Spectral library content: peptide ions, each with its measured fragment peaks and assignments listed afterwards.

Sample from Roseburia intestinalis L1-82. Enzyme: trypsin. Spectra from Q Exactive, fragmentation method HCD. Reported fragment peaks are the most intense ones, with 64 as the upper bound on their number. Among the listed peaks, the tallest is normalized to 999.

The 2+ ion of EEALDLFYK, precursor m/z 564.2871
84.04/266 "imm(E-H2O)",84.08/190 "imm(K-NH3)",86.10/999 "imm(L/I)",87.06/25,88.04/25 "imm(D)",92.14/32,102.06/182 "a1+",110.07/63,120.08/268 "imm(F)",129.07/76,
129.10/241 "y1-H2O+",130.09/105 "y1-NH3+",134.99/48,136.08/162 "imm(Y)",143.12/37,147.11/237 "y1+",157.13/146 "int. AL-CO",159.09/42,167.08/50,168.07/24,
169.06/38,173.13/38,175.12/74,177.00/118,185.13/42 "int. AL",185.16/22,186.09/52,187.11/22,195.08/109,199.18/29,
201.12/96 "int. LD-CO",213.09/106,229.12/122 "int. LD",231.10/159 "a2+",233.16/24 "int. LF-CO",241.08/136 "b2-H2O+",244.17/34,255.11/26,259.09/77 "b2+",261.16/29 "int. LF",
273.12/25,283.14/33,284.12/41,292.17/31 "y2-H2O+",300.16/114 "int. ALD",310.18/228 "y2+",312.12/88 "b3-H2O+",330.13/25 "b3+",331.17/23,342.20/40 "int. LDL",
376.19/86 "int. DLF",397.21/32,413.24/30 "int. ALDL",425.20/27 "b4-H2O+",457.24/138 "y3+",540.23/43 "b5-H2O+",545.32/29,570.33/106 "y4+",644.39/61,685.35/230 "y5+",
743.46/54,798.44/90 "y6+",869.48/94 "y7+",943.57/55
ID confidence: 99%

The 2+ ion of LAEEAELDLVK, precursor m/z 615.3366
86.10/999 "imm(L/I)",102.06/179 "imm(E)",110.07/25,120.08/37,129.10/107 "y1-H2O+",130.05/17,130.09/83 "y1-NH3+",136.08/18,147.11/170 "y1+",155.08/29,
157.13/638 "a2+",173.09/117 "int. AE-CO",183.08/21 "int. AE-H2O",185.13/551 "b2+",185.16/18,195.08/21,201.09/256 "int. AE",201.12/21 "int. LD-CO",203.10/17,213.09/33,
229.12/37 "int. LD",231.10/68 "int. EE-CO",241.08/73 "int. EE-H2O",243.13/18 "int. EL",246.18/87 "y2+",259.09/73 "int. EE",284.12/22,286.18/18 "a3+",312.12/80 "int. AEE-H2O",314.17/114 "b3+",
330.13/98 "int. AEE",340.15/24 "int. ELD-H2O",342.20/37 "int. LDL",358.16/45 "int. ELD",359.26/95 "y3+",401.17/22 "int. AEEA",425.20/15 "b4-H2O+",429.20/57 "int. AELD",441.16/40,443.21/28 "b4+",
453.23/16,459.17/16 "int. EEAE",471.24/22 "int. ELDL",474.29/100 "y4+",528.27/15,540.23/27,542.28/34,554.25/18,558.24/30,587.38/149 "y5+",
669.27/29,671.33/32,687.28/34,698.41/20 "y6-H2O+",716.42/112 "y6+",758.32/18,787.46/231 "y7+",800.37/21,871.40/19 "b8+",898.49/33 "y8-H2O+",
916.50/145 "y8+",1027.53/43 "y9-H2O+",1045.54/184 "y9+",1116.58/113 "y10+"
ID confidence: 99%

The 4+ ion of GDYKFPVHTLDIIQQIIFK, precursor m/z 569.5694
169.13/42 "int. PV-CO",187.14/51,197.13/74 "int. PV",199.18/113 "int. II-CO",201.12/57 "int. LD-CO",214.15/88 "int. IQ-CO",227.17/76 "int. II",229.12/49 "int. LD",233.16/78 "int. IF-CO",239.11/101 "int. HT",
240.10/110,242.15/147 "int. IQ",257.12/109 "int. QQ",261.16/58 "int. IF",276.17/84 "y2-H2O+",292.16/139 "int. YK",294.18/556 "y2+",325.19/68,329.00/53,330.17/73 "int. TLD",
337.22/43,338.21/40,350.98/48,352.20/75 "int. HTL",353.18/211,355.23/76 "int. IIQ",370.21/86 "int. IQQ",379.73/75,407.26/290 "y3+",438.27/43,
446.20/62 "b4-H2O+",464.21/49 "b4+",465.28/62,466.27/52,467.23/117 "int. HTLD",472.73/97 "b8++",514.25/66 "b9-H2O++",520.35/156 "y4+",523.26/92 "b9++",551.29/99,
551.79/103,579.80/56 "b10++",593.27/50 "b5-H2O+",611.28/165 "b5+",628.31/94 "b11-H2O++",630.40/62,631.38/125 "y5-NH3+",637.31/999 "b11++",645.33/39,648.41/183 "y5+",
663.35/198 "int. PVHTLD",671.85/38,679.86/144,684.85/44 "b12-H2O++",693.85/181 "b12++",748.43/43,759.44/224 "y6-NH3+",776.47/228 "y6+",807.40/118 "b7+",810.41/177,
895.50/43,923.50/51,944.46/57 "b8+",1273.62/61 "b11+"
ID confidence: 99%